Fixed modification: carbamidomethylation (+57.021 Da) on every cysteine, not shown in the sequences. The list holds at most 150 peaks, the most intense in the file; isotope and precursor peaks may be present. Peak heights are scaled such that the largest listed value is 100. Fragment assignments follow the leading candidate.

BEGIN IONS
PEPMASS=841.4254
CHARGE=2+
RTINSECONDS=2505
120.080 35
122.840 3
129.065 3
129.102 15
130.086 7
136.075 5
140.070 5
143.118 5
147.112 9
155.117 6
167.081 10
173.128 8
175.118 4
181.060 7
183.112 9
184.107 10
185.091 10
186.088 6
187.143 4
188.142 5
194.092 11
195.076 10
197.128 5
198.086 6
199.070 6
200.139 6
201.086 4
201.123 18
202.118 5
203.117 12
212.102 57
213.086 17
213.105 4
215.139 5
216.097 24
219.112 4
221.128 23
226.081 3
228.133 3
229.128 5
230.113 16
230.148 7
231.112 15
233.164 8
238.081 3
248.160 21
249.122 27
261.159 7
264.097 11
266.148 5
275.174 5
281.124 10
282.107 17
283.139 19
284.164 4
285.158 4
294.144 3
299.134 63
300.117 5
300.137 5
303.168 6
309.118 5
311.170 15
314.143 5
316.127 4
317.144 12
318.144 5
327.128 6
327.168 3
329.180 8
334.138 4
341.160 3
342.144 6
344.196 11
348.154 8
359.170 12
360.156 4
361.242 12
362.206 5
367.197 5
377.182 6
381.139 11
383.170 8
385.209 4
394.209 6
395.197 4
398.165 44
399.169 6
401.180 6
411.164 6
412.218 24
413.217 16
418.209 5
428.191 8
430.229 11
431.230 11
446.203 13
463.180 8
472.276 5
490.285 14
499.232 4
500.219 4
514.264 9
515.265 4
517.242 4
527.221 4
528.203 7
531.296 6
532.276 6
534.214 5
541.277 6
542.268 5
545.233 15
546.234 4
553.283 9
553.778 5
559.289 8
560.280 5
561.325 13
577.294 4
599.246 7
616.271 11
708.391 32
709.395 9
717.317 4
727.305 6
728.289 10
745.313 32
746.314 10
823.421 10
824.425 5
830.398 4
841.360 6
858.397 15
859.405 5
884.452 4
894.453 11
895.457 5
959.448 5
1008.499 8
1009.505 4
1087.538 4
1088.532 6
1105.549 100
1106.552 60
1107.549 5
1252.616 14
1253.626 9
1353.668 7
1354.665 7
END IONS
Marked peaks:
120.080: imm. F
129.102: y1-H2O
130.086: y1-NH3
147.112: y1
173.128: a2
183.112: b2-H2O
201.123: b2
230.148: y2-H2O
248.160: y2
283.139: internal-PNA
299.134: internal-SQT-H2O
300.137: internal-SQT-H2O 13C
311.170: b3-H2O
317.144: internal-SQT
318.144: internal-SQT 13C
329.180: b3
334.138: internal-ADF
348.154: internal-FAE
359.170: internal-FPN
361.242: y3
377.182: internal-QTF
398.165: internal-PNAD
399.169: internal-PNAD 13C
412.218: y7++
430.229: b4
463.180: internal-DFAE
472.276: y4-H2O
490.285: y4
545.233: internal-PNADF
546.234: internal-PNADF 13C
553.283: y10++
559.289: b5-H2O
561.325: y5
577.294: b5
616.271: internal-PNADFA
708.391: y6
709.395: y6 13C
823.421: y7
824.425: y7 13C
894.453: y8
895.457: y8 13C
1008.499: y9
1009.505: y9 13C
1087.538: y10-H2O
1088.532: y10-NH3
1105.549: y10
1106.552: y10 13C
1107.549: y10 13C2
1252.616: y11
1253.626: y11 13C
1353.668: y12
1354.665: y12 13C
Proposed peptide: LSQTFPNADFAEITK
Probability: 0.99
Modified residues: none
Chemical formula: C76H116N18O25
Theoretical neutral mass: 1680.8359 Da
Share of listed intensity explained: 50%
Bond coverage: 13 of 14
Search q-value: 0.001
Residues whose order the peaks leave open: L1-S2

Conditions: Protease: trypsin. The peptide ions were fragmented by HCD.